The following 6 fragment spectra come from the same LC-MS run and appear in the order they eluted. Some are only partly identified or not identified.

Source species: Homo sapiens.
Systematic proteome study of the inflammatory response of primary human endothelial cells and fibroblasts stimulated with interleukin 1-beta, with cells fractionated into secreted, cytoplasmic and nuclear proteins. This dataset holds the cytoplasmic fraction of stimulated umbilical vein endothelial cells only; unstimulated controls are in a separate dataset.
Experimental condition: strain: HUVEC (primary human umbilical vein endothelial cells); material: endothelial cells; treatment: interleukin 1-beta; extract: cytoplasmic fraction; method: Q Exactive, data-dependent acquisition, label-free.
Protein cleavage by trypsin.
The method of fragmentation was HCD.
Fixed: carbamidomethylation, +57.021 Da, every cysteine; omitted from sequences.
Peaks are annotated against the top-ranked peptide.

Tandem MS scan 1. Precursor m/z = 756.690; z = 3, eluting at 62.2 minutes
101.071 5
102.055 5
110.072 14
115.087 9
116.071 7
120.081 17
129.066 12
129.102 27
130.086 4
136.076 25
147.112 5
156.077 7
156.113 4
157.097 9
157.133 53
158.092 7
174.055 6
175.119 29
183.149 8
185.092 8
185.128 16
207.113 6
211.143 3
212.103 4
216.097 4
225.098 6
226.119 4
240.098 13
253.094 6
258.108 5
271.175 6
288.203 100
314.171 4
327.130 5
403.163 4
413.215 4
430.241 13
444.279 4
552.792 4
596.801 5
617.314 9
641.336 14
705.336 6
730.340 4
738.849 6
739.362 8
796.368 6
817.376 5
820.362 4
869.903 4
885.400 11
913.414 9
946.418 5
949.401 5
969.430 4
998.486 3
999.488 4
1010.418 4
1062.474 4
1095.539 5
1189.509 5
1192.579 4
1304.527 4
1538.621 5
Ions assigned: 175.119 -> y1, 288.203 -> y2, 552.792 -> y10++, 617.314 -> y11++, 738.849 -> y13++, 796.368 -> y14++, 869.903 -> y15++, 913.414 -> y16++, 185.128 -> b2, 314.171 -> b3, 158.092 -> y1-NH3, 271.175 -> y2-NH3, 730.340 -> y13-NH3++, 157.133 -> a2, 216.097 -> internal QS, 240.098 -> internal EQ-H2O, 258.108 -> internal EQ, 101.071 -> imm Q, 102.055 -> imm E, 120.081 -> imm F
Top candidate: AIEQSFDQDESGNRTSVDLR via the M+1 peak
Estimated probability: 0.90
Lower-ranked matches: nothing close

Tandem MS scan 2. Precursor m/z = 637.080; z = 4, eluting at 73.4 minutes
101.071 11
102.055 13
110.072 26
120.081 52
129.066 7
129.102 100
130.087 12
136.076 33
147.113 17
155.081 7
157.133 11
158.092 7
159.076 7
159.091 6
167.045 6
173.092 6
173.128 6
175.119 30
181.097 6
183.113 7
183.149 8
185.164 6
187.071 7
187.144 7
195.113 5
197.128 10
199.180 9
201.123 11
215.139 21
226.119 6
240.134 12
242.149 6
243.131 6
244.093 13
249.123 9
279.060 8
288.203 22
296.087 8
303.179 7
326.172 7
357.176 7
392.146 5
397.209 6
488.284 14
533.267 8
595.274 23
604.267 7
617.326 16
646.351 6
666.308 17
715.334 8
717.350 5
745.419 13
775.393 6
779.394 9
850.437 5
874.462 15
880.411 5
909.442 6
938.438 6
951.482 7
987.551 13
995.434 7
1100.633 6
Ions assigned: 175.119 -> y1, 288.203 -> y2, 488.284 -> y4, 617.326 -> y5, 745.419 -> y6, 874.462 -> y7, 987.551 -> y8, 1100.633 -> y9, 715.334 -> b6, 666.308 -> b11++, 779.394 -> b13++, 158.092 -> y1-NH3, 357.176 -> internal DQI, 101.071 -> imm Q, 102.055 -> imm E
Top candidate: KVENEDMNKDQILLEKEAELR via the M+1 peak
Estimated probability: 0.90
Lower-ranked matches: nothing close

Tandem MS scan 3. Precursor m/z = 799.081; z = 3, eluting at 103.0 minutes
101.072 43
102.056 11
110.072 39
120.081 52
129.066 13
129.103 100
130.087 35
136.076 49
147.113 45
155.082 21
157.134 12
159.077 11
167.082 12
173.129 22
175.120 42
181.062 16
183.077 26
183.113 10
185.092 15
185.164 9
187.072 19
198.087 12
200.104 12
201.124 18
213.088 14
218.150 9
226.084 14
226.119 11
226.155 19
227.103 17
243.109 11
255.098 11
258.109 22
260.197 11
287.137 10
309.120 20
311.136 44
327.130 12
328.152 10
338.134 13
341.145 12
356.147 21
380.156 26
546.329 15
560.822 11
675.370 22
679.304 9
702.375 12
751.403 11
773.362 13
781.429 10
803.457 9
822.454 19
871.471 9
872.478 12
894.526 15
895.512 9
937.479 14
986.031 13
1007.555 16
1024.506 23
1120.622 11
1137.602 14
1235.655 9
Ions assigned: 147.113 -> y1, 260.197 -> y2, 546.329 -> y5, 675.370 -> y6, 803.457 -> y7, 1007.555 -> y9, 560.822 -> y10++, 1235.655 -> y11, 986.031 -> y18++, 183.077 -> b2, 311.136 -> b3, 129.103 -> y1-H2O, 130.087 -> y1-NH3, 871.471 -> y16-NH3++, 155.082 -> a2, 287.137 -> internal GQT, 327.130 -> internal NPD, 341.145 -> internal PDQ, 101.072 -> imm Q, 102.056 -> imm E, 120.081 -> imm F
Top candidate: [-17.0265]-QAQNPDQGPKLDLGFKEGQTIK
Estimated probability: 0.99
Lower-ranked matches: nothing close

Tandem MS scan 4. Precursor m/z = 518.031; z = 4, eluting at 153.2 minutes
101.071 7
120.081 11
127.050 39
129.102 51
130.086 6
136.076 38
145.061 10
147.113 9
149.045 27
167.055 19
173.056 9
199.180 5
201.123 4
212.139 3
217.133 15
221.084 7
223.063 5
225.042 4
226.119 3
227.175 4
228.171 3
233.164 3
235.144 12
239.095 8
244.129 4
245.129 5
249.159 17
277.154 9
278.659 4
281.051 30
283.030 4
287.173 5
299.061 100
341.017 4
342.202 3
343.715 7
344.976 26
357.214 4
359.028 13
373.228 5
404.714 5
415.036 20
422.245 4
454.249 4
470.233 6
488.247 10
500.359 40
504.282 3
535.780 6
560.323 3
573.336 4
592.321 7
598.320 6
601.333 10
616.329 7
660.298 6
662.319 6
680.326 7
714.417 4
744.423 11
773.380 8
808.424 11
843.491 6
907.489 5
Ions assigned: 147.113 -> y1, 422.245 -> y3, 680.326 -> y5, 808.424 -> y6, 404.714 -> y6++, 907.489 -> y7, 454.249 -> y7++, 535.780 -> y8++, 592.321 -> y9++, 173.056 -> b2, 660.298 -> b6, 773.380 -> b7, 129.102 -> y1-H2O, 130.086 -> y1-NH3, 616.329 -> y5-CH4SO, 662.319 -> y5-H2O, 744.423 -> y6-CH4SO, 843.491 -> y7-CH4SO, 560.323 -> y9-CH4SO++, 145.061 -> a2, 342.202 -> internal DII, 357.214 -> internal KDI, 488.247 -> internal DPFK, 504.282 -> internal FKDI, 601.333 -> internal PFKDI, 714.417 -> internal PFKDII, 120.081 -> imm F, 136.076 -> imm Y
Top candidate: GDPFKDIILYVKEEM[+15.9949]KK
Estimated probability: 0.99
Lower-ranked matches: nothing close

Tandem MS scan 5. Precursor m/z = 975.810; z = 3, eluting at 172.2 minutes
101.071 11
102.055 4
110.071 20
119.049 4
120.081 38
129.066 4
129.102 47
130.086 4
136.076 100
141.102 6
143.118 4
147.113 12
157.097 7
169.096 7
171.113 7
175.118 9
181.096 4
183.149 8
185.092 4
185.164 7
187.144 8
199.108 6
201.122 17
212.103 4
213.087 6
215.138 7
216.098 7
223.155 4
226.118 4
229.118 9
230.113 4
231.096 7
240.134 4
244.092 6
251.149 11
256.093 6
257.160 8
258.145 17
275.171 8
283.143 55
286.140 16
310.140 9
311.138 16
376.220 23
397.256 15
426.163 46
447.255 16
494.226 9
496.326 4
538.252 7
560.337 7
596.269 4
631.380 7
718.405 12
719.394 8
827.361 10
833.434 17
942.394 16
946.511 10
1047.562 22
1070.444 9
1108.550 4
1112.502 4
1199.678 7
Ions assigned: 147.113 -> y1, 275.171 -> y2, 376.220 -> y3, 447.255 -> y4, 560.337 -> y5, 631.380 -> y6, 718.405 -> y7, 833.434 -> y8, 946.511 -> y9, 1047.562 -> y10, 311.138 -> b2, 426.163 -> b3, 596.269 -> b5, 129.102 -> y1-H2O, 130.086 -> y1-NH3, 257.160 -> y2-H2O, 258.145 -> y2-NH3, 283.143 -> a2, 143.118 -> internal LG-CO, 171.113 -> internal LG, 187.144 -> internal TI-CO, 201.122 -> internal VT, 212.103 -> internal PN, 215.138 -> internal TI, 216.098 -> internal DQ-CO, 229.118 -> internal DL, 230.113 -> internal QT, 244.092 -> internal DQ, 286.140 -> internal DLG, 101.071 -> imm Q, 120.081 -> imm F, 136.076 -> imm Y
Top candidate: YFDLGLPNRDQTDDQ[+0.9840]VTIDSALATQK
Estimated probability: 0.30
Lower-ranked matches: YFDLGLPN[+0.9840]RDQTDDQVTIDSALATQK 0.25; YFDLGLPNRDQ[+0.9840]TDDQVTIDSALATQK 0.25; YFDLGLPNRDQTDDQVTIDSALATQK via the M+1 peak 0.15

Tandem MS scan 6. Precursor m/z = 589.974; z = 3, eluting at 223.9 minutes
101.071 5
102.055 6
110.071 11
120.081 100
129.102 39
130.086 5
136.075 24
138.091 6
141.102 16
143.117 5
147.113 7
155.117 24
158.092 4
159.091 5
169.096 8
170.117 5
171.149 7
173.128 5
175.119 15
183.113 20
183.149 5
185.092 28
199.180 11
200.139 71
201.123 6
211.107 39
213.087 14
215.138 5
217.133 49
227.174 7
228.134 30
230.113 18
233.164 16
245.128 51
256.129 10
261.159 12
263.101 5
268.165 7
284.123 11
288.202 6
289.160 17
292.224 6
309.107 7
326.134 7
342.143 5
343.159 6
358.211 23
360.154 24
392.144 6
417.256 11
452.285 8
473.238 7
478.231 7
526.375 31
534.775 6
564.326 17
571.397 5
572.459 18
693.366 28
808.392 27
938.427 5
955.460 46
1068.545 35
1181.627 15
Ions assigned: 175.119 -> y1, 289.160 -> y3, 417.256 -> y4, 564.326 -> y5, 693.366 -> y6, 808.392 -> y7, 955.460 -> y8, 478.231 -> y8++, 1068.545 -> y9, 534.775 -> y9++, 1181.627 -> y10, 228.134 -> b2, 343.159 -> b3, 158.092 -> y1-NH3, 938.427 -> y8-NH3, 211.107 -> b2-NH3, 326.134 -> b3-NH3, 200.139 -> a2, 185.092 -> internal DP-CO, 199.180 -> internal LL-CO, 213.087 -> internal DP, 217.133 -> internal PF-CO, 227.174 -> internal LL, 233.164 -> internal FL-CO, 245.128 -> internal PF, 261.159 -> internal FL, 263.101 -> internal FD, 358.211 -> internal PFL, 360.154 -> internal DPF, 392.144 -> internal FDE, 473.238 -> internal LDPF, 102.055 -> imm E, 120.081 -> imm F
Top candidate: NLDPFLLFDEFKGGR
Estimated probability: 0.99
Lower-ranked matches: nothing close